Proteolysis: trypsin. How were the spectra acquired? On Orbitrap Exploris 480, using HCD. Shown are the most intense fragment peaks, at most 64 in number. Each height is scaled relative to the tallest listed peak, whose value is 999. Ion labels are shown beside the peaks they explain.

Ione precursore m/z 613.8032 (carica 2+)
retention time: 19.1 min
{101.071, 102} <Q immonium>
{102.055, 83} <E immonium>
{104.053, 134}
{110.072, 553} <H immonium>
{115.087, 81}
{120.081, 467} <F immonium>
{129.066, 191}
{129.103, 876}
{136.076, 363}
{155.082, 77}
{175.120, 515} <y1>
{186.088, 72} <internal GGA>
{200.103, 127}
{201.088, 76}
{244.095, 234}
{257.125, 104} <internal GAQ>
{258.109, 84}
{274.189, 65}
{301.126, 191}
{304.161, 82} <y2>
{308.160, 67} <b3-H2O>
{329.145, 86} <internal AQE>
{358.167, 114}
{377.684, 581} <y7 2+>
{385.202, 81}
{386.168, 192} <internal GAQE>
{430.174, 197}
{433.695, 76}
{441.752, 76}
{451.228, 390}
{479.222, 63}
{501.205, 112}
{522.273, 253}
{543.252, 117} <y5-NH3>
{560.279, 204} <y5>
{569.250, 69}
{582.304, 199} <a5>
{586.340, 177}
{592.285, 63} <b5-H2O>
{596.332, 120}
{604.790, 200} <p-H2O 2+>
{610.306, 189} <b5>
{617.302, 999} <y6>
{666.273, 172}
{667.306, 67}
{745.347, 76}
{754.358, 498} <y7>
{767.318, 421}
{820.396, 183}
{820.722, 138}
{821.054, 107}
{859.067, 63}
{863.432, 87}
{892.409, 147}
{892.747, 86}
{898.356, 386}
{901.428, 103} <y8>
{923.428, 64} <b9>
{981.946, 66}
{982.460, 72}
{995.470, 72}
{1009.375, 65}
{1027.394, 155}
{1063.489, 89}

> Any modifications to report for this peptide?
Yes. To report: cyclisation to pyroglutamate on the N-terminus.

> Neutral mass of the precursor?
Neutral mass = 2 × (m/z − 1.00728) = 1225.592 Da.

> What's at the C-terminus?
R = arginine.

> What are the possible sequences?
(-17.03)-QTLFHGGAQER
Posterior probability: 99%

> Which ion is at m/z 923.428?
That's b9 at m/z 923.428, in other words the first 9 residues (QTLFHGGAQ), charge 1+.

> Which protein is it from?
Cysteine desulfurase IscS (iscS, A0A1M6IDC8, Desulfofundulus thermosubterraneus), residues 223 to 233.

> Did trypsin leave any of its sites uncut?
Zero missed sites.